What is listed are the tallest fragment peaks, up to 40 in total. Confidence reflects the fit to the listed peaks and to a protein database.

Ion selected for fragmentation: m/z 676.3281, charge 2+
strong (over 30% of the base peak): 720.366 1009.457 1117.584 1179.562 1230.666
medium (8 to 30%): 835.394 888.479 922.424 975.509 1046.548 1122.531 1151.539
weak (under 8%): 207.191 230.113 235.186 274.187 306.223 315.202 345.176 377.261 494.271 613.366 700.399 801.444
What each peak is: 494.271: y4+, 720.366: y6+, 835.394: y7+, 922.424: y8+, 1009.457: y9+, 1122.531: y10+, 1179.562: y11+, 230.113: b3+, 345.176: internal GLSS
Sequence: TAGLSSDPETFAR
Confidence: firm, 99%
Formula: C57H90N16O22; Matched intensity: 52%; Precursor neutral mass: 1350.642 Da; Termini: one end was not made by the enzyme

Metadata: Species sampled: Physcomitrium patens. The protease used was trypsin. The peptides were measured on LTQ Orbitrap Velos.